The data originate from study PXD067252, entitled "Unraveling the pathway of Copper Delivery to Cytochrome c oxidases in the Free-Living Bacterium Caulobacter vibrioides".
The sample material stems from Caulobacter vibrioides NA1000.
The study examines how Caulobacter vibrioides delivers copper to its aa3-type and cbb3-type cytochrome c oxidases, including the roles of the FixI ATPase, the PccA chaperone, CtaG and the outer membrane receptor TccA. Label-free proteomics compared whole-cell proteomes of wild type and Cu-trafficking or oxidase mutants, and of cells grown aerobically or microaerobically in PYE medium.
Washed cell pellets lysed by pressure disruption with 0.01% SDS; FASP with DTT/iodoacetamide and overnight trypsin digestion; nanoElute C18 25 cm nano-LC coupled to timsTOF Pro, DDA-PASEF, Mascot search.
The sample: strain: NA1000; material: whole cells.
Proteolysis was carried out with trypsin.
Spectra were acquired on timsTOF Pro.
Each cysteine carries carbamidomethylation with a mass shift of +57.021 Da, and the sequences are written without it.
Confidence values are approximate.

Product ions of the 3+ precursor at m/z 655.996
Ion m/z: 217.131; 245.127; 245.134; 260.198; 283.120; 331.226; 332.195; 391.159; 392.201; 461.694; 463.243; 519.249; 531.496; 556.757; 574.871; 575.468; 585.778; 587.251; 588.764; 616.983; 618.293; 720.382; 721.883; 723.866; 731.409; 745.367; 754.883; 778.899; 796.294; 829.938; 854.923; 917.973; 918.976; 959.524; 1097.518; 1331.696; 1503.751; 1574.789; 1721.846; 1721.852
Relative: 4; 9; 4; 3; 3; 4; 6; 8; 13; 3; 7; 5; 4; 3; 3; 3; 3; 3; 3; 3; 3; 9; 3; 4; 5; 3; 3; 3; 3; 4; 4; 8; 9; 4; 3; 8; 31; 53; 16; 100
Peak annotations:
y2 +LK	260.198
y7	731.409
y9 +DL	959.524
y12 +KPM[Oxidation]	1331.696
y13++ +D	723.866
y14 +G	1503.751
y15 +A	1574.789
y16 +F	1721.852
y17++ +L	917.973
b2 +ML	245.134
b3 +F	392.201
b4 +A	463.243
b11++	618.293
y15-H2O++	778.899
b7-H2O	745.367
internal LFA	332.195
internal FAGD	391.159
Candidate: MLFAGDKPM[Oxidation]DLTNNAALK (prob. 99%)
Modified residues: oxidation on M9
Calculated mass: 1964.9700 Da
Explained intensity: 71%
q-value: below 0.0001
Protein match: Tellurium resistance protein terC (CCNA_03796, A0A0H3CD83)
Protein's organism: Caulobacter vibrioides
Stretches of unproven order: K7-M9, D10-L11, T12-A16, L17-K18